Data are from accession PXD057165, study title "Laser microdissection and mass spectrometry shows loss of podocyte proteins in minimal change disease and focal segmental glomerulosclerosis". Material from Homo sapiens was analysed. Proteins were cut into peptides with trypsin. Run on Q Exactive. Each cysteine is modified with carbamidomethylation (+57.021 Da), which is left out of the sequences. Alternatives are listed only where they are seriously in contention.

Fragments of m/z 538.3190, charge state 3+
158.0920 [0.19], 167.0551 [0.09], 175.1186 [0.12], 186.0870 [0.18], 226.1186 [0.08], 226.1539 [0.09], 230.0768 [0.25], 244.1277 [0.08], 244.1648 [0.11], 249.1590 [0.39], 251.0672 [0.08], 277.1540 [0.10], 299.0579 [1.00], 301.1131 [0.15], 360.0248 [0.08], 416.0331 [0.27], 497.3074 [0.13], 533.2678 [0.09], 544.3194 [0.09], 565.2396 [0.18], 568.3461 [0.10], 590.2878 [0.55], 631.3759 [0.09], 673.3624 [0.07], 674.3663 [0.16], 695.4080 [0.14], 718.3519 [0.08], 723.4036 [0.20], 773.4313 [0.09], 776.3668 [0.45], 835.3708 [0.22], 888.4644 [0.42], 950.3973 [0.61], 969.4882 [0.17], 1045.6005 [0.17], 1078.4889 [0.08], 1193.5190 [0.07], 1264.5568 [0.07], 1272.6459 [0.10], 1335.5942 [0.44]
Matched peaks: no ion series assigned
Peptide: unidentified
Observed mass: 1611.935 Da